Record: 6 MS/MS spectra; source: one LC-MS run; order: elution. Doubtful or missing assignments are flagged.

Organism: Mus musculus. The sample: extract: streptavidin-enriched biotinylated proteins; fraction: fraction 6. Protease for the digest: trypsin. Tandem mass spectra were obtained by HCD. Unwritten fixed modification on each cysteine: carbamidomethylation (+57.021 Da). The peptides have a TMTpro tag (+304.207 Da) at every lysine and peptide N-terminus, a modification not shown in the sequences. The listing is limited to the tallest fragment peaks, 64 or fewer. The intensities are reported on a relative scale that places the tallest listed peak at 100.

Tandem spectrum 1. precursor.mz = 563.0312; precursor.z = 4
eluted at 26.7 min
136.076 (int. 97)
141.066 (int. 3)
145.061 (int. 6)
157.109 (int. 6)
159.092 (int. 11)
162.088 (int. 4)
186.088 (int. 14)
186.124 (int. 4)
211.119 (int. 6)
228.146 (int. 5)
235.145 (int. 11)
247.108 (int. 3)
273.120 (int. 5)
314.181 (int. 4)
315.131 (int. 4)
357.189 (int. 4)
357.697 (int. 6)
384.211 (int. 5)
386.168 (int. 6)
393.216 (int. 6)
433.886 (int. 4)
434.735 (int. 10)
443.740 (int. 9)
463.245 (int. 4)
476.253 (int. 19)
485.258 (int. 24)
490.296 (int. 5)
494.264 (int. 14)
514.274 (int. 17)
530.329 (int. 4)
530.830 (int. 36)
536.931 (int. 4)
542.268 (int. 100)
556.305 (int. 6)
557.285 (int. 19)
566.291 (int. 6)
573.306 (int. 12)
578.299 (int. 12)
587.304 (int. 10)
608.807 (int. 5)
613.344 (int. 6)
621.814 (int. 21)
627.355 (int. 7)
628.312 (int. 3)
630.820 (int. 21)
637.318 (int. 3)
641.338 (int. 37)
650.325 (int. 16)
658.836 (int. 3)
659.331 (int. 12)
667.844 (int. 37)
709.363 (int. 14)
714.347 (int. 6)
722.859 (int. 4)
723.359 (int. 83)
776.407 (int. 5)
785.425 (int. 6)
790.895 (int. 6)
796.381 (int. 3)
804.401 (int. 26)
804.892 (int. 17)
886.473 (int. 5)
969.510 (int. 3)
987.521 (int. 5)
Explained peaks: -
Leading candidate: unknown

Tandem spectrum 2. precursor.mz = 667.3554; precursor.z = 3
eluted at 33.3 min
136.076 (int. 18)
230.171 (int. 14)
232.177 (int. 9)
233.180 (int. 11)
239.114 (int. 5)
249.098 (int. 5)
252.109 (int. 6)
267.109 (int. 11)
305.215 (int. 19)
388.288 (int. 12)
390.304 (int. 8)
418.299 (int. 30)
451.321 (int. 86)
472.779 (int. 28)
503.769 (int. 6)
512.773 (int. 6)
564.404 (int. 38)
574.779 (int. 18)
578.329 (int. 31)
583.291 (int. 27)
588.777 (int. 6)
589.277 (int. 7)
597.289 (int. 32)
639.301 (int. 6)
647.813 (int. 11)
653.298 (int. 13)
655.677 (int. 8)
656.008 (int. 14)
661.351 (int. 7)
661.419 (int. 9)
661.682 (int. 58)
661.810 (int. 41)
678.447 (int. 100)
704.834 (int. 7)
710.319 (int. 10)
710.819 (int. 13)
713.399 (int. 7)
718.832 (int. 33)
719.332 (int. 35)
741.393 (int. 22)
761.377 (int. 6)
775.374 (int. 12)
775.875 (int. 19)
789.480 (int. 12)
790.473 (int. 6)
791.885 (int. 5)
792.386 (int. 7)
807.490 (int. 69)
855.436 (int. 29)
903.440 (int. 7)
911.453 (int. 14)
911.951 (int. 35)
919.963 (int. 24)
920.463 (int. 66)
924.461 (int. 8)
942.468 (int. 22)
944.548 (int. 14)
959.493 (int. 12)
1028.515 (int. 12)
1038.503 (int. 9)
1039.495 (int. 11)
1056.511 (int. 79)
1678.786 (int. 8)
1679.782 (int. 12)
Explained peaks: 451.321: y1 +K; 564.404: y2 +L; 678.447: y3 +N; 807.490: y4 +E; 944.548: y5 +H; 472.779: y5^2+; 791.885: y10^2+; 418.299: b1 +L; 578.329: b2 +C; 741.393: b3 +Y; 855.436: b4 +N; 942.468: b5 +S; 1056.511: b6 +N; 597.289: b7^2+ +H; 661.810: b8^2+ +E; 718.832: b9^2+ +N; 775.374: b10^2+ +L; 661.419: y3-NH3; 789.480: y4-H2O; 924.461: b5-H2O; 1038.503: b6-H2O; 588.777: b7-NH3^2+; 653.298: b8-NH3^2+; 710.319: b9-NH3^2+; 390.304: a1; 713.399: a3; 1028.515: a6; 661.351: precursor-H2O^3+; 661.682: precursor-NH3^3+; 239.114: int(HE-CO); 249.098: int(HE-H2O); 252.109: int(NH); 267.109: int(HE); 136.076: imm Y; 305.215: tag ion; 589.277: b7-NH3^2+ M+1; 710.819: b9-NH3^2+ M+1; 719.332: b9^2+ M+1; 775.875: b10^2+ M+1; 792.386: y10^2+ M+1
Leading candidate: LCYNSNHENLK
Posterior probability: 99%
Mods: only the fixed ones; Molecular formula: C74[13C]14H140N20[15N]4O26S; Precursor error: +0.1 ppm; Protein match: Glutathione S-transferase Mu 5 (Gstm5, P48774); Order not shown by the fragments: none

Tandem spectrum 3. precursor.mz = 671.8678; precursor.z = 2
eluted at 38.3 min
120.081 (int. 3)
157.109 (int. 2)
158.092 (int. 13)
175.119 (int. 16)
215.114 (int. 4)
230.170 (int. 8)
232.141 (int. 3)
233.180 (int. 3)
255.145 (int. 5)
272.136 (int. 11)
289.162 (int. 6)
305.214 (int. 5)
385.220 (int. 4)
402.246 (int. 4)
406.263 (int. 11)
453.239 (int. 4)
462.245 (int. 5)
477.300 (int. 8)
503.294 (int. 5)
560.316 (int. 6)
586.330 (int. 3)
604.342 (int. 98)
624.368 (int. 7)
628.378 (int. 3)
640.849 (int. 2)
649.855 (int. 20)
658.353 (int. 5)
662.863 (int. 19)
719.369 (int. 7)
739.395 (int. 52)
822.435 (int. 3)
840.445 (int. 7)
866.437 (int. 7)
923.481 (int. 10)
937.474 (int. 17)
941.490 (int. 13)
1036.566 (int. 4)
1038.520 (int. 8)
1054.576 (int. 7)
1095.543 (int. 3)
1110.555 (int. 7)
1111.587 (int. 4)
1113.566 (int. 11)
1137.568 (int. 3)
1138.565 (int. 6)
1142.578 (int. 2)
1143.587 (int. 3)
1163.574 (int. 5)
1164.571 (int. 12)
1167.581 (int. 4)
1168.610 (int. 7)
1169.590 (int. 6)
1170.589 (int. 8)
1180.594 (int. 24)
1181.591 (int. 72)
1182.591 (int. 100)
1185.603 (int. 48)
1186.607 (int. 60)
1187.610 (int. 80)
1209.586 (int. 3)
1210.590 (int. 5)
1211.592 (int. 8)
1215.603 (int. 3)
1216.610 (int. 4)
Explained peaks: 175.119: y1 +R; 232.141: y2 +G; 289.162: y3 +G; 402.246: y4 +L; 503.294: y5 +T; 604.342: y6 +T; 719.369: y7 +D; 866.437: y8 +F; 937.474: y9 +A; 406.263: b1 +T; 477.300: b2 +A; 624.368: b3 +F; 739.395: b4 +D; 840.445: b5 +T; 941.490: b6 +T; 1054.576: b7 +L; 1111.587: b8 +G; 1168.610: b9 +G; 157.109: y1-H2O; 158.092: y1-NH3; 215.114: y2-NH3; 272.136: y3-NH3; 385.220: y4-NH3; 586.330: y6-H2O; 822.435: b5-H2O; 923.481: b6-H2O; 1036.566: b7-H2O; 662.863: precursor-H2O^2+; 120.081: imm F; 305.214: tag ion
Leading candidate: TAFDTTLGGR
Posterior probability: 99%
Mods: only the fixed ones; Molecular formula: C52[13C]7H96N14[15N]2O19; Precursor error: -0.2 ppm; Protein match: Heat shock 70 kDa protein 4 (Hspa4, Q61316); Termini: one end was not made by the enzyme; Order not shown by the fragments: none

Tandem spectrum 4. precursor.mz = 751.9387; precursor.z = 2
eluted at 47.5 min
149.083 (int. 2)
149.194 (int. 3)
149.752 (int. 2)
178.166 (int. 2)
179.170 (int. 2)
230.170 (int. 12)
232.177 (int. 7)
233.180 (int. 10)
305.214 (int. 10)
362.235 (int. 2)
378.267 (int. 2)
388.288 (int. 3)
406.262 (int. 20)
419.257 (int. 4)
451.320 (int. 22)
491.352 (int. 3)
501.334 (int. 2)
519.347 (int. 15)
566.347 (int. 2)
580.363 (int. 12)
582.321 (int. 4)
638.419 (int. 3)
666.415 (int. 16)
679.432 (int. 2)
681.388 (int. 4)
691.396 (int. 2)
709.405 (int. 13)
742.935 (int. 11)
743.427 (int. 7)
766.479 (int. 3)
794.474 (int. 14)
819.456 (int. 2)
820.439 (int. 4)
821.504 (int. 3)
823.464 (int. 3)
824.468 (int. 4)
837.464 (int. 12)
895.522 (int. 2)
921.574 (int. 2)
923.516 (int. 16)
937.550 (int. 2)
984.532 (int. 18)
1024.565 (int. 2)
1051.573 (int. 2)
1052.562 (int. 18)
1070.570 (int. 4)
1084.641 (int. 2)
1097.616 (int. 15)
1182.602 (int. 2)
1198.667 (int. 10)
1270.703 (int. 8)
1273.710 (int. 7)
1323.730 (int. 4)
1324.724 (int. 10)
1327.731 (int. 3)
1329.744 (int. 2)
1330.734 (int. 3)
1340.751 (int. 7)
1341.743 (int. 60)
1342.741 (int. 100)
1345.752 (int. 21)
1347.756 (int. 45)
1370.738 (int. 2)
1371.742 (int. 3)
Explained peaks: 451.320: y1 +K; 580.363: y2 +E; 709.405: y3 +E; 837.464: y4 +Q; 984.532: y5 +F; 1097.616: y6 +L; 406.262: b1 +T; 519.347: b2 +L; 666.415: b3 +F; 794.474: b4 +Q; 923.516: b5 +E; 1052.562: b6 +E; 691.396: y3-H2O; 819.456: y4-H2O; 820.439: y4-NH3; 501.334: b2-H2O; 378.267: a1; 491.352: a2; 638.419: a3; 766.479: a4; 895.522: a5; 1024.565: a6; 742.935: precursor-H2O^2+; 743.427: precursor-NH3^2+; 305.214: tag ion
Leading candidate: TLFQEEK
Posterior probability: 99%
Mods: only the fixed ones; Molecular formula: C56[13C]14H113N11[15N]4O20; Precursor error: -0.6 ppm; Termini: one end was not made by the enzyme; Order not shown by the fragments: none

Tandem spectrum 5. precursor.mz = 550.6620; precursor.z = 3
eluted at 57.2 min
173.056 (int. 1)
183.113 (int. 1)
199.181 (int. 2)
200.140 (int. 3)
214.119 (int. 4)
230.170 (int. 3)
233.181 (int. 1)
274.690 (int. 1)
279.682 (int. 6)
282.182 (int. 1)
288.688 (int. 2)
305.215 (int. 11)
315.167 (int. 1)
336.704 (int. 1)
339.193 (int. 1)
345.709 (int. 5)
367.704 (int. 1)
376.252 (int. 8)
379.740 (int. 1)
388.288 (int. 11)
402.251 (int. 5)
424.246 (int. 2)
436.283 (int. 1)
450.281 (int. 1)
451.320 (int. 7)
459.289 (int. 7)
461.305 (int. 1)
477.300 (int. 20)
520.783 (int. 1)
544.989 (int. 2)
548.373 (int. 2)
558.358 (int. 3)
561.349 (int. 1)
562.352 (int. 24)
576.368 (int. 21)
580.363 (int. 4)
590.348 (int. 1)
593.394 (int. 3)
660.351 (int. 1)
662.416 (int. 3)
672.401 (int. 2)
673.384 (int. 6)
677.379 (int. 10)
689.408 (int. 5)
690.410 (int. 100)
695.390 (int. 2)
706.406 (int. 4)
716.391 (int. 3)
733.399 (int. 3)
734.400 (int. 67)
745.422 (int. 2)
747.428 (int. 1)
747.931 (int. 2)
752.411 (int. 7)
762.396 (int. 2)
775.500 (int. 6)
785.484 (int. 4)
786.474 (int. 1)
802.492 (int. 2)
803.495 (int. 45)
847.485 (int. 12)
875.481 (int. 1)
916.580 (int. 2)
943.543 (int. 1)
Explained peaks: -
Leading candidate: unassigned

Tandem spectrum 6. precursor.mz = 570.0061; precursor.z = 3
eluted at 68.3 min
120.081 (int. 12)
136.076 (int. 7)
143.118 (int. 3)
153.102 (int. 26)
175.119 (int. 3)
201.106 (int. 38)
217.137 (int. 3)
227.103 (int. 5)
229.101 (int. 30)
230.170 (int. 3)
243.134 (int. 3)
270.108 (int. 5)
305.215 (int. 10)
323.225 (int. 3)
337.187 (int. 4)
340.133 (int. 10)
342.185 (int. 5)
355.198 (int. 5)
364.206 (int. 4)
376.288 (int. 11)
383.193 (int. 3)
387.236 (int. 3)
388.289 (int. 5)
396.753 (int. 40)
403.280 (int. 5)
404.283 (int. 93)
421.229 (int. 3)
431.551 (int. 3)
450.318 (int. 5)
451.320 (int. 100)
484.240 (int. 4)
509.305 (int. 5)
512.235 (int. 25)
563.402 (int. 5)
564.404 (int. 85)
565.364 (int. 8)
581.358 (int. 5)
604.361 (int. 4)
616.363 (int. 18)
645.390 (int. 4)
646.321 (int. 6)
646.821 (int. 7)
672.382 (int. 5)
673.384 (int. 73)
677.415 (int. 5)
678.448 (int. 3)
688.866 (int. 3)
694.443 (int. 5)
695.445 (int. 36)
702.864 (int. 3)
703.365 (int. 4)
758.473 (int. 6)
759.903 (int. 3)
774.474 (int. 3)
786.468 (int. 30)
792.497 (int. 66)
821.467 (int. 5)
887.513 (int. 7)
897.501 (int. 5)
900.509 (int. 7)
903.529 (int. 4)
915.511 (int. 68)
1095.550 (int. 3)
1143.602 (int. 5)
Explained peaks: 451.320: y1 +K; 564.404: y2 +L; 695.445: y3 +M; 792.497: y4 +P; 396.753: y4^2+; 404.283: b1 +V; 616.363: b3 +PN[+0.9840]; 673.384: b4 +G; 786.468: b5 +I; 915.511: b6 +E; 1143.602: b8 +PM; 903.529: y5-H2O; 509.305: y6-NH3^2+; 897.501: b6-H2O; 376.288: a1; 645.390: a4; 758.473: a5; 887.513: a6; 201.106: int(PM-CO); 227.103: int(EP); 229.101: int(PM); 243.134: int(IE); 270.108: int(PN[+0.9840]G); 342.185: int(PML); 383.193: int(PN[+0.9840]GI); 512.235: int(PN[+0.9840]GIE); 305.215: tag ion
Leading candidate: VPN[+0.9840]GIEPMLK via the M+1 peak
Posterior probability: 90%
Mods: deamidation on N3; Molecular formula: C65[13C]14H133N13[15N]4O21S; Protein match: Cullin-5 (Cul5, Q9D5V5); Order not shown by the fragments: P2-N3